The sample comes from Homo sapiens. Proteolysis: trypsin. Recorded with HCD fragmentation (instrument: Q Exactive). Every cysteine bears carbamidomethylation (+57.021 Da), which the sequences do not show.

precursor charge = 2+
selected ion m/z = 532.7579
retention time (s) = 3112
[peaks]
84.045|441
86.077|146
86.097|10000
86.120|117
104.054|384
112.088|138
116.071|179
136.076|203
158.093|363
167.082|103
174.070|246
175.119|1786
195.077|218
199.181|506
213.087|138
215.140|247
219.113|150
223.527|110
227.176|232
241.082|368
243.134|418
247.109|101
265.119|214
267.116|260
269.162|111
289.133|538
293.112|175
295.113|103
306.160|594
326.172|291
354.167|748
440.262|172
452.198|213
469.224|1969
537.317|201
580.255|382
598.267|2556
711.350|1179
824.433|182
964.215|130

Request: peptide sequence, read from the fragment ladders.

With a charge of 2+, the precursor at m/z 532.7579 amounts to 1063.501 Da as a neutral molecule.

y ladder, starting at 19.018 for water plus a proton, read from the C-terminus:
y1 175.119: +156.101 = R
y2 306.160: +131.041 = M
y3 469.224: +163.064 = Y
y4 598.267: +129.043 = E
y5 711.350: +113.083 = L/I
y6 824.433: +113.083 = L/I
MH+ - last y ion: 240.08 = a gap (residues unknown)

From a start of one proton (1.007), the b ions read from the N-terminal end:
b ion 241.082: +240.075 = a gap (residues unknown)
b ion 354.167: +113.085 = L/I

From these steps alone: (240.075 Da)LLEYMR. L stands for leucine or isoleucine, which have the same mass.

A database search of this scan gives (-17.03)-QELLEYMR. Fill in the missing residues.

240.075: (-17.03)-QE, 240.075 by calculation
Peptide mass: 1063.501 Da (calculated).

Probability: 0.99
Ions assigned:
ion	m/z
a1	84.045
L/I immonium	86.097
M immonium	104.054
R-NH3 immonium	112.088
Y immonium	136.076
y1-NH3	158.093
y1	175.119
LL-CO internal	199.181
a2	213.087
EL-CO internal	215.140
LL internal	227.176
b2	241.082
EL internal	243.134
EY-CO internal	265.119
YM-CO internal	267.116
y2-NH3	289.133
EY internal	293.112
YM internal	295.113
y2	306.160
a3	326.172
b3	354.167
y3-NH3	452.198
y3	469.224
y4-H2O	580.255
y4	598.267
y5	711.350
y6	824.433